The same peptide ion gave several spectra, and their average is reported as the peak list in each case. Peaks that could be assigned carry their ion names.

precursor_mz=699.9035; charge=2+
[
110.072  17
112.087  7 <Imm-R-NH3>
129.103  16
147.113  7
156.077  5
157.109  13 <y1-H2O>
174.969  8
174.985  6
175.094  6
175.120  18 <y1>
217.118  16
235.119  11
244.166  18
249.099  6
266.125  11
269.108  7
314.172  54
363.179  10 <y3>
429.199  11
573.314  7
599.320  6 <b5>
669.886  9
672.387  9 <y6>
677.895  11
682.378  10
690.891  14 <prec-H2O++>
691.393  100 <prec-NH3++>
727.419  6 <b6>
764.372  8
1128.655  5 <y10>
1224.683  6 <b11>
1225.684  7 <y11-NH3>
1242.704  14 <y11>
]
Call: RNTLNKPVIMGR - 99%
Modifications: none
Theoretical neutral mass: 1397.7925 Da
Bond coverage: 6 of 11
Source protein: Dihydrofolate reductase (folA, P0ABQ4)
Position in protein: 33-44
Species: Escherichia coli
Order not fixed by the main ion series: T3-N5, P7-I9, M10-G11

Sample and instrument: The sample material stems from Escherichia coli. Peptides were fragmented with HCD.